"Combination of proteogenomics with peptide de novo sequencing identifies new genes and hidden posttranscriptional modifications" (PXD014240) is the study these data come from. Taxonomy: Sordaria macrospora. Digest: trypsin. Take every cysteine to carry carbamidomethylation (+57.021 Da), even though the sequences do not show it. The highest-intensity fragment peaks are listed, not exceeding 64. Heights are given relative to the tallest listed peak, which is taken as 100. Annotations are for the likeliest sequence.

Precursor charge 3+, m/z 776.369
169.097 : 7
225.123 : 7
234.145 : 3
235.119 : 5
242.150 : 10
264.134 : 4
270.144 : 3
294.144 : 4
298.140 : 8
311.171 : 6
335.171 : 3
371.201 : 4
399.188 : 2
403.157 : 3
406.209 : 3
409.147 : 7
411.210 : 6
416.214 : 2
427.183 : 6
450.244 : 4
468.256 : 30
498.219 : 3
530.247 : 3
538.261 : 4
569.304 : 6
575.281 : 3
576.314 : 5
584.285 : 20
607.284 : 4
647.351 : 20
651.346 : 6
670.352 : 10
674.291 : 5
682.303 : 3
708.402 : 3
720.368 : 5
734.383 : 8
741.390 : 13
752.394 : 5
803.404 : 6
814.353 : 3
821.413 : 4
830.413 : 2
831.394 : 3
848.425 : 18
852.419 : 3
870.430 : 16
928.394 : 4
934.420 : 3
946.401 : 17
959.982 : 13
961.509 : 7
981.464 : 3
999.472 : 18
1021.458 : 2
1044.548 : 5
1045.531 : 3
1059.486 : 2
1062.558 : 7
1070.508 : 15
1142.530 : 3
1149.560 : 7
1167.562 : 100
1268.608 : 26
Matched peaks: 234.145 y2 +SK, 371.201 y3 +H, 468.256 y4 +P, 569.304 y5 +T, 670.352 y6 +T, 741.390 y7 +A, 870.430 y8 +E, 999.472 y9 +E, 1070.508 y10 +A, 1167.562 y11 +P, 584.285 y11++, 1268.608 y12 +T, 959.982 y19++, 242.150 b2 +LQ, 409.147 b3 +S[+79.9663], 674.291 b6 +PPA, 946.401 b9 +ASN, 1059.486 b10 +I, 450.244 y4-H2O, 852.419 y8-H2O, 981.464 y9-H2O, 1149.560 y11-H2O, 575.281 y11-H2O++, 225.123 b2-NH3, 311.171 b3-H3PO4, 576.314 b6-H3PO4, 647.351 b7-H3PO4, 734.383 b8-H3PO4, 814.353 b8-H2O, 848.425 b9-H3PO4, 928.394 b9-H2O, 961.509 b10-H3PO4, 1062.558 b11-H3PO4, 1142.530 b11-H2O, 169.097 int. PA, 235.119 int. PH, 270.144 int. TPA, 298.140 int. PAE, 399.188 int. TPAE, 416.214 int. SNIT, 427.183 int. PAEE, 498.219 int. PAEEA, 538.261 int. PPAASN
First choice: LQS[+79.9663]PPAASNITPAEEATTPHSK
Estimated probability: 99%
PTMs: phosphorylation on S3
Explained intensity: 85%
Cleavages seen: 15 of 21
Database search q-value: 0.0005
Protein: Uncharacterized protein (SMACR_00183, A0A8S9A7U9)
Position in protein: 501-522
Species: Sordaria macrospora
Order not shown by the fragments: L1-Q2, P4-A6, A7-N9, S21-K22